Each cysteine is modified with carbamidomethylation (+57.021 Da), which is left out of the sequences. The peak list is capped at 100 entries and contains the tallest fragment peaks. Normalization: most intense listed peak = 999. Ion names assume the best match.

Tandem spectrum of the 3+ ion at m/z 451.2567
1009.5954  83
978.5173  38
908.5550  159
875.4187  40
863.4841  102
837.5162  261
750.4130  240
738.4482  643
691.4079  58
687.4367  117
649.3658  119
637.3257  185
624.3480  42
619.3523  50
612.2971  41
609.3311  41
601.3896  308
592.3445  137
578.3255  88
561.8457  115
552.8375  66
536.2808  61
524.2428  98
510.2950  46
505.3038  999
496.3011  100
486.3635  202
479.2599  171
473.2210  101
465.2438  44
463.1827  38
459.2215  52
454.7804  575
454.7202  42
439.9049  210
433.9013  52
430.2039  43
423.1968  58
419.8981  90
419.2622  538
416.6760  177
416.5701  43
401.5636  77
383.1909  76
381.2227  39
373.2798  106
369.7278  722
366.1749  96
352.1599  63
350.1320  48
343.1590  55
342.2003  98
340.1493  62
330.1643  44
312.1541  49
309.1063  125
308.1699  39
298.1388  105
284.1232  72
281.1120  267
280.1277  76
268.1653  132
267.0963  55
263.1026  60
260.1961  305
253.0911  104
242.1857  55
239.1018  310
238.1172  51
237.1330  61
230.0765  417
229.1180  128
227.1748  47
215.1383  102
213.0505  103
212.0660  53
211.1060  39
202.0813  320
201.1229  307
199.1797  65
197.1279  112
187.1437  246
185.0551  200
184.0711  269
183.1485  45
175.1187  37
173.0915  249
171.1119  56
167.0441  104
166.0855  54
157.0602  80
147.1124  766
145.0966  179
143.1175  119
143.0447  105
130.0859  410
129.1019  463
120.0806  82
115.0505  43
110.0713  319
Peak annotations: 147.1124 -> y1; 260.1961 -> y2; 373.2798 -> y3; 187.1437 -> y3²⁺; 486.3635 -> y4; 601.3896 -> y5; 738.4482 -> y6; 369.7278 -> y6²⁺; 837.5162 -> y7; 419.2622 -> y7²⁺; 908.5550 -> y8; 454.7804 -> y8²⁺; 1009.5954 -> y9; 505.3038 -> y9²⁺; 561.8457 -> y10²⁺; 230.0765 -> b2; 343.1590 -> b3; 129.1019 -> y1-H2O; 130.0859 -> y1-NH3; 242.1857 -> y2-H2O; 496.3011 -> y9-H2O²⁺; 552.8375 -> y10-H2O²⁺; 212.0660 -> b2-H2O; 213.0505 -> b2-NH3; 202.0813 -> a2; 143.1175 -> internal AV-CO; 145.0966 -> internal TA-CO; 171.1119 -> internal AV; 173.0915 -> internal TA; 197.1279 -> internal LT-H2O; 199.1797 -> internal IL-CO; 201.1229 -> internal DL-CO; 215.1383 -> internal LT; 227.1748 -> internal IL; 229.1180 -> internal DL; 237.1330 -> internal VH; 253.0911 -> internal HD; 308.1699 -> internal AVH; 312.1541 -> internal DLT-H2O; 330.1643 -> internal DLT; 342.2003 -> internal DIL; 352.1599 -> internal VHD; 366.1749 -> internal HDI; 423.1968 -> internal AVHD; 465.2438 -> internal VHDI; 479.2599 -> internal HDIL; 110.0713 -> immonium H
Peptide: NDLTAVHDILLK
Conf.: very high
Elemental formula: C60H102N16O19; Theoretical neutral mass: 1350.7507 Da; Mass error: -1.8 ppm; Bond coverage: 10 of 11; Source protein: non-specific serine/threonine protein kinase (AXG93_723s1140, A0A176VD17); Order not shown by the fragments: N1-D2

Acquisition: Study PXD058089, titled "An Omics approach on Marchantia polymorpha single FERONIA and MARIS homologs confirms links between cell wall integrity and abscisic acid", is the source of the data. Source organism: Marchantia polymorpha. Sample details: run type: fraction series; material: thallus with rhizoids; pooled conditions: Tak-1, Tak-2, Mpfer-1, Mpmri-1; extract: strong cation exchange fractionation; fraction: SCX fraction 8. The proteins underwent trypsin digestion. Recorded with HCD fragmentation (instrument: Q Exactive Plus).